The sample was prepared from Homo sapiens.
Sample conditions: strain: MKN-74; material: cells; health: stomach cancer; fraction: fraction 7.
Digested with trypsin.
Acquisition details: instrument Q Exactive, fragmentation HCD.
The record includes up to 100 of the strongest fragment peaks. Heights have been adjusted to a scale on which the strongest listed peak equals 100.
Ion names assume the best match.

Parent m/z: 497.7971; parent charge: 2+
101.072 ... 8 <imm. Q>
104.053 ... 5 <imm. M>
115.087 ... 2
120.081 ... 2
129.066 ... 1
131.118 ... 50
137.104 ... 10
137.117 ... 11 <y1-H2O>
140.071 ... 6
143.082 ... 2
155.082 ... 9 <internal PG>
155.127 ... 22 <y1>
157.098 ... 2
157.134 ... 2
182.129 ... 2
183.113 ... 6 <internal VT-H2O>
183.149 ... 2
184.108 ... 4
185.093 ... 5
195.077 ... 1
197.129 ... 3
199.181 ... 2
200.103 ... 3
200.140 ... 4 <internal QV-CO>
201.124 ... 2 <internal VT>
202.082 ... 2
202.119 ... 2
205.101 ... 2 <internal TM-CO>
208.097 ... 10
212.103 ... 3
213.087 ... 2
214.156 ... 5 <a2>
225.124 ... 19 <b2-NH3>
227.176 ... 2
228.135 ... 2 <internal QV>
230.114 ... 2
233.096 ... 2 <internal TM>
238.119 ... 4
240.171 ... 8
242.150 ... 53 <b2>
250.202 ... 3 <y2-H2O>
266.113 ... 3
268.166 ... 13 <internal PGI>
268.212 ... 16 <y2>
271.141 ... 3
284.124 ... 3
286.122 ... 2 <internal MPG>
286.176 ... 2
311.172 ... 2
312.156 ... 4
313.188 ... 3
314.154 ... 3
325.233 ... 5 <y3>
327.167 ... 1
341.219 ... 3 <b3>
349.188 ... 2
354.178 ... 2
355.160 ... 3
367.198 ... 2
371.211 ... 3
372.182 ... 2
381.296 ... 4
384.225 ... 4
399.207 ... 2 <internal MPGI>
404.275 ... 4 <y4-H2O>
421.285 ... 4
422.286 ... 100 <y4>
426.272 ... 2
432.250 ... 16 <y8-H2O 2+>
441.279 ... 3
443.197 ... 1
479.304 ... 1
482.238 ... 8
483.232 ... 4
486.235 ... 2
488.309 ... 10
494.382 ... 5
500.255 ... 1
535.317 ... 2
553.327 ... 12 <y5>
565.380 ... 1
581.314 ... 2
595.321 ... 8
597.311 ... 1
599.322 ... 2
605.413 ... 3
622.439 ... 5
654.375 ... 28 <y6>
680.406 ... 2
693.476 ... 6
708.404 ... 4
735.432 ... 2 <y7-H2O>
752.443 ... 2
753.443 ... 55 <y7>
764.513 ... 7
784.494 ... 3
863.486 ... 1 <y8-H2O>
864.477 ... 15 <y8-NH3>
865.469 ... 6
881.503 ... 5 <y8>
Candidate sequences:
1. LQVTMPGIK(+8)	high
Mods: a heavy SILAC label on K9
Formula: C38[13C]6H79N9[15N]2O12S
Monoisotopic mass: 993.5772 Da
Intensity explained: 61%
Backbone bonds with an ion: 8 of 8
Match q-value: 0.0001
Neutral mass: 993.580 Da
Order not shown by the fragments: none